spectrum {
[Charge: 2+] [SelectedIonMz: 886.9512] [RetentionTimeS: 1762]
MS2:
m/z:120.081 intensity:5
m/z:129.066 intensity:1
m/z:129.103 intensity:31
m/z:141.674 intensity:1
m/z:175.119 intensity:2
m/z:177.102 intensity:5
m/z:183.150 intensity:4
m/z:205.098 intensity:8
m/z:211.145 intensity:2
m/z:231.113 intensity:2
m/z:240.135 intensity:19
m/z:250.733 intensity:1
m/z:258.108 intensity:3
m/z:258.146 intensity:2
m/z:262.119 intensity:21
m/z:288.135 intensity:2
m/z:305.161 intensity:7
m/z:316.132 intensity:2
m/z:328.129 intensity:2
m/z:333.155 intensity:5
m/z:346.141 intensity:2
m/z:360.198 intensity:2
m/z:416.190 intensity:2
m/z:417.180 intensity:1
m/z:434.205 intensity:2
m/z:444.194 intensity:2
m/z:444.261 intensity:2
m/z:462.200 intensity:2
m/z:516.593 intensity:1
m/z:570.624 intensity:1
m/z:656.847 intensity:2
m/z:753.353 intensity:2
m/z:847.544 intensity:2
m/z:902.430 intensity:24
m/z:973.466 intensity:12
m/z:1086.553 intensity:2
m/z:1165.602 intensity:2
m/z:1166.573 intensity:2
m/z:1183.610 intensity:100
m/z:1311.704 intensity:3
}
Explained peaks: 120.081 is immonium F, 129.066 is internal GA, 175.119 is y(1), 177.102 is a(2), 183.150 is internal PI-CO, 205.098 is b(2), 211.145 is internal PI, 240.135 is internal EK-H2O, 258.108 is internal GAE, 258.146 is internal EK, 262.119 is b(3), 305.161 is a(4), 333.155 is b(4), 360.198 is y(3), 434.205 is a(5), 444.194 is b(5)-H2O, 462.200 is b(5), 902.430 is y(8), 973.466 is y(9), 1086.553 is y(10), 1165.602 is b(12)-H2O, 1166.573 is b(12)-NH3, 1183.610 is b(12), 1311.704 is y(12)
Best candidate: GFGAEKPIAPNTTEANR
Reliability: confident, 99%
Could also be: none in contention
Explained intensity: 81%; Bond coverage: 10 of 16; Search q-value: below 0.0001; Neutral mass: 1771.888 Da; Order not shown by the fragments: G1-F2, K6-P7, P10-T12, T13-E14, A15-N16

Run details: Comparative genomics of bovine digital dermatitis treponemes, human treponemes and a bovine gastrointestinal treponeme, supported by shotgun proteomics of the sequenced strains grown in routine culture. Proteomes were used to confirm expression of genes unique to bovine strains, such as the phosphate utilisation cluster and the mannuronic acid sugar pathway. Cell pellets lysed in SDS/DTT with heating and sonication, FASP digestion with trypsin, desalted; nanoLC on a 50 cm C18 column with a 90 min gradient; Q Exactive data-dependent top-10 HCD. Recorded for this sample: material: cell pellet. Proteins were proteolysed with trypsin. MS instrument: Q Exactive.